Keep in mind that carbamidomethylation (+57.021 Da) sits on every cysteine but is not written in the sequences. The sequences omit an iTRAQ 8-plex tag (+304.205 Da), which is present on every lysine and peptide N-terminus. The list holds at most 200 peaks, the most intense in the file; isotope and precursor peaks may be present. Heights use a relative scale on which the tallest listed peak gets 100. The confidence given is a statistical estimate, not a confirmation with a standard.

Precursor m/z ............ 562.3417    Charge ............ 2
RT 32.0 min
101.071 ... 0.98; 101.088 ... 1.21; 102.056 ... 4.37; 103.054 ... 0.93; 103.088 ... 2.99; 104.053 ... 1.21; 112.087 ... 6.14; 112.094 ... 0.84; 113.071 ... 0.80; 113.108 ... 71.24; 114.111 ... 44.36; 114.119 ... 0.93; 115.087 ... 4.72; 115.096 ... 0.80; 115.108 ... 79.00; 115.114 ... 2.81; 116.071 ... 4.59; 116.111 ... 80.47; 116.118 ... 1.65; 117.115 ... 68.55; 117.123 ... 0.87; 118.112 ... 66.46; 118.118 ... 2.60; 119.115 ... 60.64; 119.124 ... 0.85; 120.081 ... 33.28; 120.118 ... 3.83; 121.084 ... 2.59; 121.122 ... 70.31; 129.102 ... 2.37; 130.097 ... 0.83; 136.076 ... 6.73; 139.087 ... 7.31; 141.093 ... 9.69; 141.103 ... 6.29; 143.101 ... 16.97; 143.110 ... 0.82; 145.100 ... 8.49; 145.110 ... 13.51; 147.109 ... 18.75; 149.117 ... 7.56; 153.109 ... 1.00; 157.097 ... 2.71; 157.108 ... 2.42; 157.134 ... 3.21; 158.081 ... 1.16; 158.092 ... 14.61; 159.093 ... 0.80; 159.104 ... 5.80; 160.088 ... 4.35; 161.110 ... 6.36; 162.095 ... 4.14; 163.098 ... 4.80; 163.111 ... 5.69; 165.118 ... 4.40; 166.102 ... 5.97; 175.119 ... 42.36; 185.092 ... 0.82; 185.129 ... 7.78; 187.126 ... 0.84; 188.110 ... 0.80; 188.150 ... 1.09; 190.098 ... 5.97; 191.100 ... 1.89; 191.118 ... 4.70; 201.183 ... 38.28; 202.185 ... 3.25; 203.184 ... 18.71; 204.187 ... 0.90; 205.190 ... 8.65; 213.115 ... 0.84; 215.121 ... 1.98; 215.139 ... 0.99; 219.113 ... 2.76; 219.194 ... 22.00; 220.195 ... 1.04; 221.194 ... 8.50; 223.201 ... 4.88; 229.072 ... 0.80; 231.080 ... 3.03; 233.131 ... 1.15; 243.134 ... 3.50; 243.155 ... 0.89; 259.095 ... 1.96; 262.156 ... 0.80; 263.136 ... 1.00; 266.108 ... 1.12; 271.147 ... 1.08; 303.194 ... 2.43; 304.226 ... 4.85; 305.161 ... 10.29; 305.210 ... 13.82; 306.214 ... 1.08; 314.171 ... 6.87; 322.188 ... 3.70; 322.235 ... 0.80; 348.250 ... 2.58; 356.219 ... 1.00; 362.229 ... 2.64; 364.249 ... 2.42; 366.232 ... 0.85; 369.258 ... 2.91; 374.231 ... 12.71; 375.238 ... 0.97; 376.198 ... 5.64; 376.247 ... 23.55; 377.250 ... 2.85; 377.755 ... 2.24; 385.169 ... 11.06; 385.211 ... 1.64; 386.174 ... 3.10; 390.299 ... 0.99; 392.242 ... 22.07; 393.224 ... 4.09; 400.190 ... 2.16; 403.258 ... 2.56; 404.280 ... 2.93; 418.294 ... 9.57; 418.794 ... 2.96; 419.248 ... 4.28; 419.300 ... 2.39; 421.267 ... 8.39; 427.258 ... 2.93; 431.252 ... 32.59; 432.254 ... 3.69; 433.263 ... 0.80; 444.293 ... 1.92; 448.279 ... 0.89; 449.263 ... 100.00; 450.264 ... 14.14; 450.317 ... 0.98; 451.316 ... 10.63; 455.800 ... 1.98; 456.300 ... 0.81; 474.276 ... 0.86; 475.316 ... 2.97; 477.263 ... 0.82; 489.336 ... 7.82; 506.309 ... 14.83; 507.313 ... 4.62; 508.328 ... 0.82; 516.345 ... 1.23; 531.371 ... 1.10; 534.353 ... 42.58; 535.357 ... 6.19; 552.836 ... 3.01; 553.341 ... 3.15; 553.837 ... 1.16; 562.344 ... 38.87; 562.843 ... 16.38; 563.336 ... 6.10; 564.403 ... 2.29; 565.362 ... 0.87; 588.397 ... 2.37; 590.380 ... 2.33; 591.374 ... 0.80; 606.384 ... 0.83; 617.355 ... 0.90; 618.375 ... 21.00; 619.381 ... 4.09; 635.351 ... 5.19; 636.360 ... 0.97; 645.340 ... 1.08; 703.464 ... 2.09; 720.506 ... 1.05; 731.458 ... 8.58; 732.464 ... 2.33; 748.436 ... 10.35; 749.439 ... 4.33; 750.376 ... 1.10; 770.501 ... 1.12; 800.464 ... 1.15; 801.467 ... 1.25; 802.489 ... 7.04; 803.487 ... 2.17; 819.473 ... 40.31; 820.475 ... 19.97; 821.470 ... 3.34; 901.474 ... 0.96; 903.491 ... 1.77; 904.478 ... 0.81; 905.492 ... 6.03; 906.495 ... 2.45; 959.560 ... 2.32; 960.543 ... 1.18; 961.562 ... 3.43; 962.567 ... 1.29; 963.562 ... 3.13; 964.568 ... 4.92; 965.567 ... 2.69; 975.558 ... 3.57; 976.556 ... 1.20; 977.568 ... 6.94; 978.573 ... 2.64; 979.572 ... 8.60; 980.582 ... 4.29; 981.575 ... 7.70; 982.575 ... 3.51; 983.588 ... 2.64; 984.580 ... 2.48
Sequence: ALELAFR (confident)
Elemental formula: C45[13C]7H86N13[15N]O13
Calculated monoisotopic mass: 1122.6704 Da
Intensity explained: 49%
Order not shown by the fragments: none
Annotation: y1 175.119, y2 322.188, y3 393.224, y4 506.309, y5 635.351, y6 748.436, b1 376.247, b2 489.336, b3 618.375, b4 731.458, b5 802.489, y1-18 157.108, y1-17 158.092, y2-17 305.161, y3-17 376.198, a1 348.250, a3 590.380, a4 703.464, precursor-18(2+) 553.341, precursor(2+) 562.344, int. ELA 314.171, int. LEL 356.219, int. LELA 427.258, Imm-E 102.056, Imm-R-17 112.087, reporter ion 113.108, reporter ion 114.111, reporter ion 114.119, reporter ion 115.108, reporter ion 115.114, reporter ion 116.111, reporter ion 116.118, reporter ion 117.115, reporter ion 118.112, reporter ion 118.118, reporter ion 119.115, reporter ion 120.118, reporter ion 121.122, b1 iso1 377.250, y4 iso1 507.313, precursor(2+) iso1 562.843, b3 iso1 619.381, y5 iso1 636.360, b4 iso1 732.464, y6 iso1 749.439, b5 iso1 803.487

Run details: Origin (species): Microcystis aeruginosa. Conditions of this sample: strain: FACHB-905; material: cells; medium: BG-11 with varied phosphorus; time: 7 days; mixed conditions: phosphorus 5.4 mg/L (2 replicates), 0.054 mg/L (3 replicates), 0 mg/L (3 replicates); fraction: SCX fraction 6. Digestion protease: trypsin. Instrument: Q Exactive HF, HCD.